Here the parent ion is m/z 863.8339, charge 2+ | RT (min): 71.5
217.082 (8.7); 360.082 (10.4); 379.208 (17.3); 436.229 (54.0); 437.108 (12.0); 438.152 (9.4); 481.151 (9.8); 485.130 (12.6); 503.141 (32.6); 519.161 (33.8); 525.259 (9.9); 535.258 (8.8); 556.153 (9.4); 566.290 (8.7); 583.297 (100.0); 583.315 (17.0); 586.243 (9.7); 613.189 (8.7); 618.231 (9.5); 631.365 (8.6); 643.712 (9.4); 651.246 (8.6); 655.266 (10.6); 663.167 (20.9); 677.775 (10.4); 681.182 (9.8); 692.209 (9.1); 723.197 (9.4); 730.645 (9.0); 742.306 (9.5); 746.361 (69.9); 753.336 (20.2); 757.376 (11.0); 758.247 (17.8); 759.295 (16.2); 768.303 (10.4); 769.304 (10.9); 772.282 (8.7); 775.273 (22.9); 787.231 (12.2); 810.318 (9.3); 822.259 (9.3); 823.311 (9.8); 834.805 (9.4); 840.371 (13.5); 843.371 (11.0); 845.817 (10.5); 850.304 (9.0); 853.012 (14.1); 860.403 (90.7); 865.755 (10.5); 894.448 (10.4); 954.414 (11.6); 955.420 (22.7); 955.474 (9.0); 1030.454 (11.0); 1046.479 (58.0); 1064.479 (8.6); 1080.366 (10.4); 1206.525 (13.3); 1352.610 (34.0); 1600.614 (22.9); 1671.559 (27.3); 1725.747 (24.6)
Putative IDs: {"EDEM(+15.99)C(+57.02)WNYFGGFR": "confident, 99%"}
Theoretical neutral mass: 1725.6552 Da; Matched intensity: 42%; Backbone bonds with an ion: 6 of 12; Order not fixed by the main ion series: E1-C5, G11-R13
Fragment assignments: 379.208: y3; 436.229: y4; 583.297: y5; 746.361: y6; 860.403: y7; 1046.479: y8; 681.182: b5; 843.371: y7-17; 503.141: b4-18; 663.167: b5-18; 1080.366: b8-64; 217.082: a2

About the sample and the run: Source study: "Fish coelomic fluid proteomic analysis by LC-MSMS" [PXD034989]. Proteins were digested with trypsin. Instrument | timsTOF Pro.